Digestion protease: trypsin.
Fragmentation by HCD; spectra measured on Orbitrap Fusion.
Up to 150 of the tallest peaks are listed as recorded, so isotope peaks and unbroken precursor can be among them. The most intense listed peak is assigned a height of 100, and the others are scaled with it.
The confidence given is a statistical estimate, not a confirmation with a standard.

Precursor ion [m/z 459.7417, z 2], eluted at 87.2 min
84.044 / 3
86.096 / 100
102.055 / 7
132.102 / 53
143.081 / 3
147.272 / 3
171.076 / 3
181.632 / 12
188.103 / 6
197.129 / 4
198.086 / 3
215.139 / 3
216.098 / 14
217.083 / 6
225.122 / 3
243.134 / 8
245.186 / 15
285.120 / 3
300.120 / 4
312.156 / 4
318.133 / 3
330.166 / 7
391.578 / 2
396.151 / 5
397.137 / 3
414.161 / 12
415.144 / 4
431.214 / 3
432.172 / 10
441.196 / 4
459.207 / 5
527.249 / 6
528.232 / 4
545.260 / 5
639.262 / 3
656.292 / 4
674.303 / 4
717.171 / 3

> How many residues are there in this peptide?
Peptide length = 8 residues.

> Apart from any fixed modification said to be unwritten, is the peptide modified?
Nope.

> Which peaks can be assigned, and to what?
84.044: imm. E-H2O
86.096: imm. L/I
102.055: imm. E
132.102: y(1)
215.139: int. EL-CO
217.083: b(2)
225.122: int. EL-H2O
243.134: int. EL
245.186: y(2)
318.133: a(3)
527.249: b(5)-H2O
528.232: b(5)-NH3
545.260: b(5)
656.292: b(6)-H2O
674.303: b(6)

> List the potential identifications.
TDEAKELL [good, 95%]

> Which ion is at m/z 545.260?
m/z 545.260 corresponds to b(5), i.e. the first 5 residues (TDEAK), charge 1+.